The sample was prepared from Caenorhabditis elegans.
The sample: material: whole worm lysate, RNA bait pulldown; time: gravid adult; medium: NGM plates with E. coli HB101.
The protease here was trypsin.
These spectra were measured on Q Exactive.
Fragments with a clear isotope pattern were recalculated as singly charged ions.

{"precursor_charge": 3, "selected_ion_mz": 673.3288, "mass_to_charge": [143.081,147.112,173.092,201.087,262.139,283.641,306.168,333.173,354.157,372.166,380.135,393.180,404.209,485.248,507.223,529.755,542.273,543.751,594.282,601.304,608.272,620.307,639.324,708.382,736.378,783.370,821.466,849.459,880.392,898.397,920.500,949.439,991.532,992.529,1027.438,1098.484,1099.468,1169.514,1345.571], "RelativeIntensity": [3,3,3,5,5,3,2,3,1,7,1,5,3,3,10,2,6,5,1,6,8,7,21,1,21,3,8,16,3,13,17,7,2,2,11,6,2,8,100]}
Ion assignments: 143.081 -> internal AA, 147.112 -> y1, 173.092 -> internal AE-CO, 201.087 -> internal AE, 262.139 -> y2, 354.157 -> b3-H2O, 372.166 -> b3, 393.180 -> y3, 485.248 -> b4, 507.223 -> y4, 542.273 -> b5, 620.307 -> y5, 639.324 -> b6, 708.382 -> a7, 736.378 -> b7, 783.370 -> y6, 821.466 -> a8, 849.459 -> b8, 880.392 -> y7-H2O, 898.397 -> y7, 920.500 -> b9, 991.532 -> b10, 992.529 -> b10 iso1, 1027.438 -> y8, 1098.484 -> y9, 1169.514 -> y10
Possible peptides:
#1 AYHIGPPLAAES[+27.9949]YLNMDK - 0.90
Modified residues: formylation on S12 | Theoretical neutral mass: 2016.9615 Da | Explained intensity: 57% | Bond coverage: 15 of 17 | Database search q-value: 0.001 | From protein: Methylcrotonoyl-CoA carboxylase subunit alpha, mitochondrial (mccc-1, O45430) | Taxon: Caenorhabditis elegans | Neutral mass: 2016.965 Da